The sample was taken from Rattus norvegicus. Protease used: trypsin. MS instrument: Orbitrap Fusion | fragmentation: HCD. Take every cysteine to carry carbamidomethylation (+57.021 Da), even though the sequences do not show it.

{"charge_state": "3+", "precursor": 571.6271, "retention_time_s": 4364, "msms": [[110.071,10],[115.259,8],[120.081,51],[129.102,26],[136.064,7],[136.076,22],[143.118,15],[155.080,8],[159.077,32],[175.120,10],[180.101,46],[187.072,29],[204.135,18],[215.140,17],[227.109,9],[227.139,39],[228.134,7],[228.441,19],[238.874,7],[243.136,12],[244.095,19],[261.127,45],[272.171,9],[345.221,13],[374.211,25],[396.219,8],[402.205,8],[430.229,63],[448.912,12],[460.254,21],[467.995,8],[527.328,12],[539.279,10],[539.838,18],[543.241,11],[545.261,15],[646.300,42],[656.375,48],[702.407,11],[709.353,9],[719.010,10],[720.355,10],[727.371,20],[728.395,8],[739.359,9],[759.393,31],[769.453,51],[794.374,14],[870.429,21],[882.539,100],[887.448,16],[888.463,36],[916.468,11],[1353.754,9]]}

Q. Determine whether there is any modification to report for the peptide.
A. No, none.

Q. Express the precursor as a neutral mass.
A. 1711.859 Da, found by subtracting 1.00728 from the m/z and multiplying the difference by 3.

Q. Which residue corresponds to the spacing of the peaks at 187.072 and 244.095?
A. The gap is 57.023, which matches glycine (G), residue mass 57.021.

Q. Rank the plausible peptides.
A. DAGEGLLAVQITDPEGK
Probability: 0.99

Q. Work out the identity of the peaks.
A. 129.102 y1-18 | 159.077 a2 | 187.072 b2 | 204.135 y2 | 244.095 b3 | 430.229 y4 | 543.241 b6 | 545.261 y5 | 646.300 y6 | 709.353 b8-18 | 727.371 b8 | 759.393 y7 | 870.429 y8-17 | 887.448 y8

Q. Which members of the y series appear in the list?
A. y2, y4, y5, y6, y7 and y8.